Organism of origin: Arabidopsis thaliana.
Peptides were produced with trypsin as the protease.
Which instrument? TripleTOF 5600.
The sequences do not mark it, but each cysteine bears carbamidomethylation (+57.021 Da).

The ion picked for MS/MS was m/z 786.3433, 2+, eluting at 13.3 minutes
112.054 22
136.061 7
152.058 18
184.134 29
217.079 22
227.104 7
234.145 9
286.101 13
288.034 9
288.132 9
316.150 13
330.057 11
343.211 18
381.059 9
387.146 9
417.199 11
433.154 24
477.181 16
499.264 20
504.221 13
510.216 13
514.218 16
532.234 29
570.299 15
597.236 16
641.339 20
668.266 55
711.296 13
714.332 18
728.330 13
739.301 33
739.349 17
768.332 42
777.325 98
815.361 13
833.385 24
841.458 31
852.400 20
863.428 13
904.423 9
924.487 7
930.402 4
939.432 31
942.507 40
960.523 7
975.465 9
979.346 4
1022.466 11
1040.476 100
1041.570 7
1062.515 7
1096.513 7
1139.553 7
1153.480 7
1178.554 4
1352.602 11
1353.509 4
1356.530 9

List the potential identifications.
1. TDSEVTSLAASS[Phospho]PAR 85%

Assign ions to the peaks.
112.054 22 ?
136.061 7 ?
152.058 18 ?
184.134 29 ?
217.079 22 b2+
227.104 7 ?
234.145 9 ?
286.101 13 b3-H2O+
288.034 9 ?
288.132 9 ?
316.150 13 SEV internal
330.057 11 ?
343.211 18 y3+
381.059 9 ?
387.146 9 ?
417.199 11 SEVT internal
433.154 24 b4+
477.181 16 ?
499.264 20 y5-H3PO4+
504.221 13 ?
510.216 13 y4+
514.218 16 b5-H2O+
532.234 29 b5+
570.299 15 y6-H3PO4+
597.236 16 y5+
641.339 20 y7-H3PO4+
668.266 55 y6+
711.296 13 ?
714.332 18 ?
728.330 13 ?
739.301 33 y7+
739.349 17 ?
768.332 42 ?
777.325 98 ?
815.361 13 ?
833.385 24 b8+
841.458 31 y9-H3PO4+
852.400 20 y8+
863.428 13 ?
904.423 9 b9+
924.487 7 ?
930.402 4 ?
939.432 31 y9+
942.507 40 y10-H3PO4+
960.523 7 ?
975.465 9 b10+
979.346 4 ?
1022.466 11 y10-H2O+
1040.476 100 y10+
1041.570 7 y11-H3PO4+
1062.515 7 b11+
1096.513 7 ?
1139.553 7 y11+
1153.480 7 ?
1178.554 4 ?
1352.602 11 ?
1353.509 4 ?
1356.530 9 ?

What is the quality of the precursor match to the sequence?
The calculated m/z equals 786.3511; accordingly, the error equals -9.9 ppm.

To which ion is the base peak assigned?
m/z 1040.476, ion y10+, the last 10 residues (TSLAASSPAR), charge 1+.

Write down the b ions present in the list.
b2, b4, b5, b8, b9, b10 and b11.